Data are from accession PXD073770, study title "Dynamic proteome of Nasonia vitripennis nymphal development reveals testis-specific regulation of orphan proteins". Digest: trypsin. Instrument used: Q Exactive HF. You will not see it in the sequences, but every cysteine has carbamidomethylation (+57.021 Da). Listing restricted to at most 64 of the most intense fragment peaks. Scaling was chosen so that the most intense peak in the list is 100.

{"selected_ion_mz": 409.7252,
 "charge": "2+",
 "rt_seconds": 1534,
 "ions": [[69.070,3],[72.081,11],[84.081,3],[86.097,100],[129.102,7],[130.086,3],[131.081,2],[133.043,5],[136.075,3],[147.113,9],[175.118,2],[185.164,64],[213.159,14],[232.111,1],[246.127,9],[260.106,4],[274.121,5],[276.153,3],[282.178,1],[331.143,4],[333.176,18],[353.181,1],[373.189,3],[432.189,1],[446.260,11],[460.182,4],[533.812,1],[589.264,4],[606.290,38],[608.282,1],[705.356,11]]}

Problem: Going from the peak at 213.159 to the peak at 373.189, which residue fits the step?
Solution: The observed gap, 160.030, agrees with the residue mass of cysteine (C) with carbamidomethylation, 160.031.

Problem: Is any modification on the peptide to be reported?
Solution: Nope.

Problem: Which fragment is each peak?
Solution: imm. L/I 86.10 | a2 185.16 | y5 606.29 | y3 333.18 | b2 213.16 | y4 446.26 | imm. V 72.08 | y6 705.36 | CI-CO internal 246.13 | y1 147.11 | y1-H2O 129.10 | imm. C(cam) 133.04 | CI internal 274.12 | CIG internal 331.14 | VC internal 260.11 | CIGE internal 460.18 | y5-NH3 589.26 | y2 276.15 | b3 373.19 | y1-NH3 130.09 | imm. K-NH3 84.08 | y6++ 353.18 | VC-CO internal 232.11

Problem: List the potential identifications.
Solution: IVCIGEK
ID confidence: almost certain, 99%

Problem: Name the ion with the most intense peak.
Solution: Assignment for m/z 86.097: imm. L/I, i.e. the immonium ion of leucine or isoleucine.

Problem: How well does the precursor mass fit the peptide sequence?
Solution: With a calculated m/z of 409.7257, the error comes to -1.1 ppm.

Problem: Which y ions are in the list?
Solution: y1, y2, y3, y4, y5 and y6.

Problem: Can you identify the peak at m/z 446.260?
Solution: m/z 446.260 is y4: the last 4 residues (IGEK), charge 1+.